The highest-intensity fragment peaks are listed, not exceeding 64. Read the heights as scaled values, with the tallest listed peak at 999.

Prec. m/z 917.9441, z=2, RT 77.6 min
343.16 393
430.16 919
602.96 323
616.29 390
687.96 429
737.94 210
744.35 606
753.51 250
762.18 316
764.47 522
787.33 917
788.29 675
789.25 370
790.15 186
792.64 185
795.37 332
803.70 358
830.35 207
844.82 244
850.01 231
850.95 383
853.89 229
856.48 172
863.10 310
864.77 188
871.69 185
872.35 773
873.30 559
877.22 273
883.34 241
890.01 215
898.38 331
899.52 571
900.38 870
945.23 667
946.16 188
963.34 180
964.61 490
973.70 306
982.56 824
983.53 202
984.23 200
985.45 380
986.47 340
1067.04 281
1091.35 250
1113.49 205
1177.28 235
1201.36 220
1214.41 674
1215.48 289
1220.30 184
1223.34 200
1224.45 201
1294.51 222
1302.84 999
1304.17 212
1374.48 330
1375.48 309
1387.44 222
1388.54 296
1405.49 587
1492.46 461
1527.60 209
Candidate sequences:
  EVTMC[Carbamidomethyl]TQLQQWSPVK (confidence 0.99)
Chemical formula: C79H127N21O25S2; Calculated mass: 1833.8753 Da; Share of listed intensity explained: 38%; Backbone bonds with an ion: 11 of 14; Observed mass: 1833.874 Da
Assignments: 343.16 is y3 | 430.16 is y4 | 616.29 is y5 | 744.35 is y6 | 872.35 is y7 | 985.45 is y8 | 1113.49 is y9 | 1214.41 is y10 | 1374.48 is y11 | 687.96 is y11^2 | 753.51 is y12^2 | 803.70 is y13^2 | 963.34 is b8 | 1091.35 is b9 | 1405.49 is b11 | 1492.46 is b12 | 1201.36 is b10-H2O | 1387.44 is b11-H2O | 1388.54 is b11-NH3 | 873.30 is y7 iso1 | 1215.48 is y10 iso1 | 1375.48 is y11 iso1

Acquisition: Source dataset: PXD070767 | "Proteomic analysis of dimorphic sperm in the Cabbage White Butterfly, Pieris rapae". The material is from Pieris rapae rapae. Sperm from ejaculatory duct separated by panning in PBS with protease inhibitor, pelleted; tryptic peptides on 50 cm PepMap C18, 240 min gradient, Orbitrap Fusion Lumos DDA positive mode, CID MS2; label-free quantification in Proteome Discoverer 2.4. Sample details: health: wild-caught adult male. The digest was prepared with trypsin. Acquisition: CID on Orbitrap Fusion Lumos. Low-resolution MS/MS; allow 0.5 m/z on fragment masses.